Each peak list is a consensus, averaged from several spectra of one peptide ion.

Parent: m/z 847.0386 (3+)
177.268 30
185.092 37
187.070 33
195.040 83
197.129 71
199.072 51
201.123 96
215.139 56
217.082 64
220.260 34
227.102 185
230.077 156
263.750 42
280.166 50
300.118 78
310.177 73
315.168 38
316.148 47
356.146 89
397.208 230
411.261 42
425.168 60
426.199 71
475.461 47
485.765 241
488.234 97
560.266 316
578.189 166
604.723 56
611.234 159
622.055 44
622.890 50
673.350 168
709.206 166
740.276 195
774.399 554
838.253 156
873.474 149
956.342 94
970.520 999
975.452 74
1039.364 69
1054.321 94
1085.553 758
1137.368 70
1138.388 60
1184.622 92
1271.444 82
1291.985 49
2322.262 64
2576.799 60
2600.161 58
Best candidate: SLPEES[Phospho]GEETDTVDPVTLYSYK
Estimated probability: 50%
Not ruled out: SLPEESGEET[Phospho]DTVDPVTLYSYK - 25%; SLPEESGEETDT[Phospho]VDPVTLYSYK - 5%; S[Phospho]LPEESGEETDTVDPVTLYSYK - 5%
Fragment matches, taking the likeliest candidate:
ion	m/z
y2	310.177
y3	397.208
y4	560.266
y5	673.350
y6	774.399
y7	873.474
y8	970.520
y8^2+	485.765
y9	1085.553
y10	1184.622
b2	201.123
b3-H2O	280.166
internal GE	187.070
internal PV	197.129
internal TD-H2O	199.072
internal TL	215.139
internal TD	217.082
internal PE	227.102
internal DTV	316.148
internal PEE	356.146
internal PVTL	411.261
internal PEES[Phospho]GE	709.206

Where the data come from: Sample from Mus musculus. Fragmentation was done with HCD.